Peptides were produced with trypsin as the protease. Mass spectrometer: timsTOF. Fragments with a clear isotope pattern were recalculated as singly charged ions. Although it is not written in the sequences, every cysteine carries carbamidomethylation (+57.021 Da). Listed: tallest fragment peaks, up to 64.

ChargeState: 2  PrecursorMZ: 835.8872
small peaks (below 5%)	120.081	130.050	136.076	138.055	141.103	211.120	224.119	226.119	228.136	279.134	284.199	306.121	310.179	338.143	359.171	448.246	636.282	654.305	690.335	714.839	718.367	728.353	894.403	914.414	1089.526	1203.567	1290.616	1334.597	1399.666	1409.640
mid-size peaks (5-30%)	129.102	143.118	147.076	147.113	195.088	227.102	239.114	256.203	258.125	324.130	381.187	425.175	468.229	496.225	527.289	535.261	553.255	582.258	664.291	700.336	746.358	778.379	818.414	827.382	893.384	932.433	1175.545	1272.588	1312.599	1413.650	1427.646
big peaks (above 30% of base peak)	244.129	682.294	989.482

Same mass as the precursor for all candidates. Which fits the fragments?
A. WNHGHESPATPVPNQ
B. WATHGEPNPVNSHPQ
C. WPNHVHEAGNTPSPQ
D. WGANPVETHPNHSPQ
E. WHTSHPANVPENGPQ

Final answer: B, WATHGEPNPVNSHPQ.

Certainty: 99%
Marked peaks:
  244.129 y2
  989.482 y9
  682.294 b6
  1175.545 y11
  1312.599 y12
  1427.646 b13
  147.076 y1
  893.384 b8
  468.229 y4
  1413.650 y13
  778.379 y7
  496.225 b4
  239.114 internal TH
  535.261 internal PVNSH
  553.255 b5
  381.187 y3
  324.130 internal HGE
  227.102 y2-17
  827.382 precursor-17^2
  195.088 internal HG
  425.175 internal THGE
  582.258 y5
  1272.588 b12-18
  258.125 b2
  664.291 b6-18
  1203.567 b11
  1089.526 b10
  306.121 internal HGE-18
  130.050 y1-17
  1409.640 b13-18
  211.120 internal TH-28
  226.119 y2-18
  359.171 b3